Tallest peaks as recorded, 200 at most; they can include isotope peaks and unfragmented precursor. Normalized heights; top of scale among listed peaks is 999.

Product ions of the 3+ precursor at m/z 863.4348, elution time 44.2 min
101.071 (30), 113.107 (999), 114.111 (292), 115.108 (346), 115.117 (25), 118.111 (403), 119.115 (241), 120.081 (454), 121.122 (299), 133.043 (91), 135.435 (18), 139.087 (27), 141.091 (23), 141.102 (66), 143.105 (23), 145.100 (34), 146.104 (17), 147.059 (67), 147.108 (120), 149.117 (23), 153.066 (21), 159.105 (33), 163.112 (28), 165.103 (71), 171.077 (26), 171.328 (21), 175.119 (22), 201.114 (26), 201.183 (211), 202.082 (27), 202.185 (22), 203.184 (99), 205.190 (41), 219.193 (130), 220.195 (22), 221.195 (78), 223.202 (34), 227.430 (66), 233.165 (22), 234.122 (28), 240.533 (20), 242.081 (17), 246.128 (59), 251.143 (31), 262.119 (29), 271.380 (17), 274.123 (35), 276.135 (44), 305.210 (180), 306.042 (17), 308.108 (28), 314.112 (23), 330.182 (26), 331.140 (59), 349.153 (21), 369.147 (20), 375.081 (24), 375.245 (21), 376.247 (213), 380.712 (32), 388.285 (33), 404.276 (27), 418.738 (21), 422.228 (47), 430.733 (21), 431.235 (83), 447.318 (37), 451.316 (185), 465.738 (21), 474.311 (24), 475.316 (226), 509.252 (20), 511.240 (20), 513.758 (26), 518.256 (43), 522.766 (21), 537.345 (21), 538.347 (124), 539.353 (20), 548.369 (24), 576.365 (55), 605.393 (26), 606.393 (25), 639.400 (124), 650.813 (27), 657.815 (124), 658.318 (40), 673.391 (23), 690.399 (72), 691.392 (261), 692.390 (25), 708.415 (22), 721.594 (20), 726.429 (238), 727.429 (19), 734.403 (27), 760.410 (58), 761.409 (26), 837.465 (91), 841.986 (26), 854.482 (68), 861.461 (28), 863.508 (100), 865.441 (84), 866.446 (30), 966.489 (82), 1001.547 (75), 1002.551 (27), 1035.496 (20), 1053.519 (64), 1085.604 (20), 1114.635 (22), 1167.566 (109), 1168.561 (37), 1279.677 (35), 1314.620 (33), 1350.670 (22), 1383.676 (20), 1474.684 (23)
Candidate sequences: {"(+304.21)-AVTDC(+71.04)TSNFC(+57.02)LFQSTSK(+304.21)": 0.90}
Formula: C97[13C]14H178N28[15N]2O36S2 | Calculated monoisotopic mass: 2587.2872 Da | Precursor mass error: -1.8 ppm | Matched intensity: 64% | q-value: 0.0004 | Stretches of unproven order: none
Identified fragments:
101.071,imm(Q)
113.107,reporter ion
114.111,reporter ion
115.108,reporter ion
115.117,reporter ion
118.111,reporter ion
119.115,reporter ion
121.122,reporter ion
133.043,imm(C(cam))
202.082,internal SN
234.122,internal NF-CO
246.128,internal C(+57.02)L-CO
262.119,internal NF
274.123,internal C(+57.02)L
276.135,internal FQ
305.210,whole tag
308.108,internal FC(+57.02)
331.140,internal SNF-H2O
349.153,internal SNF
376.247,b1
418.738,y5-H2O^2
447.318,a2
451.316,y1
475.316,b2
538.347,y2
539.353,y2 13C
548.369,a3
576.365,b3
639.400,y3
673.391,b4-H2O
691.392,b4
692.390,b4 13C
708.415,y4-H2O
726.429,y4
727.429,y4 13C
837.465,y5-NH3
854.482,y5
865.441,b5
866.446,b5 13C
966.489,b6
1001.547,y6
1002.551,y6 13C
1035.496,b7-H2O
1053.519,b7
1114.635,y7
1167.566,b8
1168.561,b8 13C
1314.620,b9
1474.684,b10

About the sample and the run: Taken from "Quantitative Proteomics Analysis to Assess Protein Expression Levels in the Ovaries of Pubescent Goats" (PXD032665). The sample under study is from Capra hircus. Sample conditions: strain: Anhui white goat; material: ovary; itraq mix: prepubertal and pubertal ovaries. Proteins were digested with trypsin. Which instrument? Q Exactive HF.